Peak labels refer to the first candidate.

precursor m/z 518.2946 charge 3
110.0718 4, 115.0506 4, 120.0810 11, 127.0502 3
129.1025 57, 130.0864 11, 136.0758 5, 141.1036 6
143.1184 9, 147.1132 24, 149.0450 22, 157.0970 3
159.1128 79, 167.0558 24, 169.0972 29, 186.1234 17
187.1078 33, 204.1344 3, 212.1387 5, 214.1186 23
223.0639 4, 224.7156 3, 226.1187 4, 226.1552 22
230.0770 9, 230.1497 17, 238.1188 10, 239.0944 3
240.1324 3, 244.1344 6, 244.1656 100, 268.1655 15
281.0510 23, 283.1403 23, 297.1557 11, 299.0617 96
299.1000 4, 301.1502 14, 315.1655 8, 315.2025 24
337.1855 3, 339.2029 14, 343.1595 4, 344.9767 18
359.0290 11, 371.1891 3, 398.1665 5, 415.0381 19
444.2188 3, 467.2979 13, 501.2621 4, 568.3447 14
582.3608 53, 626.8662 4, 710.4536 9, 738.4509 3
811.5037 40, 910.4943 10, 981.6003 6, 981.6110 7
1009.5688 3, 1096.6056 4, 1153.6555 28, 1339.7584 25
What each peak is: y2 (244.1656), y1-H2O (129.1025), y6 (582.3608), y8 (811.5037), y12 (1153.6555), y14 (1339.7584), y3 (315.2025), y1 (147.1132), b4-H2O (283.1403), b3 (214.1186), y2-H2O (226.1552), a3 (186.1234), internal PAV (268.1655), internal PAVA (339.2029), b4 (301.1502), y1-NH3 (130.0864), internal GN[+0.9840]G (230.0770), y7 (710.4536), y10 (981.6110), y13(2+) (626.8662), internal GN[+0.9840]GI (343.1595), b2 (115.0506)
Best hit: GGVSVGN[+0.9840]GITKPAVAPK
Confidence: very high
Mods: deamidation on N7
Chemical formula: C68H117N19O22
Calculated mass: 1551.8621 Da
Precursor error: -0.1 ppm
Explained intensity: 49%
Bonds covered: 11 of 16
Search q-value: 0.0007
Source protein: Thiamine thiazole synthase (thi4, U6EAH4)
Taxon: Verticillium dahliae
Order taken from the database: G6-N7, G8-I9, P12-V14

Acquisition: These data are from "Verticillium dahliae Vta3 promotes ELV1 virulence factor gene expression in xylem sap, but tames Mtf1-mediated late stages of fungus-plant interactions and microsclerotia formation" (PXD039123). The sample was taken from Verticillium dahliae JR2. Sample conditions: strain: JR2; material: mycelium; medium: potato dextrose medium; time: 5 days growth; extract: GFP-Trap pull-down eluate. Proteolysis was carried out with trypsin. Measured on Q Exactive HF. Note that fragments of known charge are reported as if singly charged.